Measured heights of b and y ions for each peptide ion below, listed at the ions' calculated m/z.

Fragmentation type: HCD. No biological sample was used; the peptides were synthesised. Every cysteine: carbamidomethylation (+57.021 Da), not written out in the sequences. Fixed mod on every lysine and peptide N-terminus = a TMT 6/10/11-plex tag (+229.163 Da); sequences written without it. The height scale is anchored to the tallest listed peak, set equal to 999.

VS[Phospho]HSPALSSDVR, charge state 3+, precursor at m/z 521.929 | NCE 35
175.119 320 y1
274.187 999 y2
317.152 130 b3++
329.239 50 b1
360.668 70 b4++
374.203 20 y7++
389.214 20 y3
409.194 30 b5++
422.730 180 y8++
444.713 120 b6++
466.246 60 y9++
476.246 60 y4
496.237 20 b2
563.278 320 y5
676.362 340 y6
720.328 30 b4
747.400 230 y7
844.452 320 y8
888.418 20 b6
931.484 20 y9

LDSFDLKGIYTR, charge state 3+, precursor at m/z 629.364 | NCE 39
175.119 689 y1
276.167 100 y2
343.254 300 b1
439.230 130 y3
458.281 679 b2
483.800 60 y6++
540.342 819 y7++
545.313 290 b3
552.314 60 y4
597.856 40 y8++
609.336 260 y5
639.379 210 b7++
667.890 599 b8++
671.390 40 y9++
692.382 130 b4
714.906 370 y10++
724.432 180 b9++
772.420 140 y11++
805.963 80 b10++
807.409 999 b5
856.487 180 b11++
920.493 120 b6
966.593 40 y6
1079.677 60 y7
1194.704 30 y8
1428.805 30 y10
1543.832 30 y11

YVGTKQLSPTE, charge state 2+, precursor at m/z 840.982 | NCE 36
148.060 20 y1
249.108 130 y2
346.161 270 y3
393.234 420 b1
433.193 80 y4
492.302 220 b2
504.318 190 b5++
549.323 60 b3
568.347 669 b6++
624.889 619 b7++
650.371 60 b4
668.405 999 b8++
716.932 30 b9++
767.456 130 b10++
1007.629 50 b5
1031.593 30 y7
1132.641 30 y8
1135.688 100 b6
1189.663 100 y9
1248.772 50 b7
1288.731 60 y10
1335.804 60 b8

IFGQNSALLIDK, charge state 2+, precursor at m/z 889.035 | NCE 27
343.254 420 b1
376.276 999 y1
490.323 170 b2
491.303 250 y2
547.344 60 b3
604.387 150 y3
675.403 80 b4
717.471 120 y4
717.911 20 y11++
789.446 60 b5
830.555 60 y5
876.478 40 b6
901.592 30 y6
947.515 60 b7
988.624 30 y7
1060.599 50 b8
1102.667 30 y8
1173.683 50 b9
1286.767 30 b10
1287.747 50 y10
1401.794 60 b11
1434.815 30 y11